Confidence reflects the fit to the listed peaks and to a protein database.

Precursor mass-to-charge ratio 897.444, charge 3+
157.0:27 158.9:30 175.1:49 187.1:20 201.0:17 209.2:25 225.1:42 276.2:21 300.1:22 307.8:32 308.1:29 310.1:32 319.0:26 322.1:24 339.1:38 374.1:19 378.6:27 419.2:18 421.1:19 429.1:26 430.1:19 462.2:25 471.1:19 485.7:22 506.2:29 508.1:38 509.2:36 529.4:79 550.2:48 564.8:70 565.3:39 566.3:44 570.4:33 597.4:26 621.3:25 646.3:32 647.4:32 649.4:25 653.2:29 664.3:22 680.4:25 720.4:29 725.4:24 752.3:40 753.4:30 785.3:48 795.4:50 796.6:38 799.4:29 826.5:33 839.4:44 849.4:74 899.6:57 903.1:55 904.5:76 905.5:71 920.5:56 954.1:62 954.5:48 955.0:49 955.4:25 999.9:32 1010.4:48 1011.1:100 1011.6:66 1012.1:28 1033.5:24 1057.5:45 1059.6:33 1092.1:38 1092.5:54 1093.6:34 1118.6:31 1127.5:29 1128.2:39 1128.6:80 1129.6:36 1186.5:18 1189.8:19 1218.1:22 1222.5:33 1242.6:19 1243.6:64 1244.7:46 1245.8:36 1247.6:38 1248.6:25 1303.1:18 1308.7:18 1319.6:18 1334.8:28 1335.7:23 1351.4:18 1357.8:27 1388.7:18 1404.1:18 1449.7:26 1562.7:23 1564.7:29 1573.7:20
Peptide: SGYEAYLVSHN(+0.98)LLNAHAEAVEVFR, uncertain, 55%; else SGYEAYLVSHNLLN(+0.98)AHAEAVEVFR, uncertain, 40%
The doubt is over which residue is modified.
Precursor neutral mass: 2689.310 Da
Fragment ions, taking the likeliest candidate:
175.1 y1
308.1 b3
322.1 y2
419.2 b4-H2O
485.7 b9(2+)
508.1 b5
529.4 y9(2+)
550.2 y4
564.8 y10(2+)
649.4 y5
653.2 b6-H2O
720.4 y6
752.3 y20(3+)
795.4 y21(3+)
839.4 b23(3+)
849.4 y7
904.5 y16(2+)
920.5 y8
954.1 y17(2+)
1010.4 y18(2+)
1057.5 y9
1092.5 y19(2+)
1127.5 y20(2+)
1128.6 y10
1129.6 y10 iso1
1222.5 b11
1242.6 y11
1562.7 b14

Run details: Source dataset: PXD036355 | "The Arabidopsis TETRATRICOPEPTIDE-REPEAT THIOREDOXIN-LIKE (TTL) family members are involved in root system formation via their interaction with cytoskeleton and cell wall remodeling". Species sampled: Arabidopsis thaliana. The sample: material: seedlings (2-week-old); extract: anti-GFP immunoprecipitate. The digestion used trypsin. Instrument | Orbitrap Fusion. Fragments were measured at unit resolution, so match them within 0.5 m/z.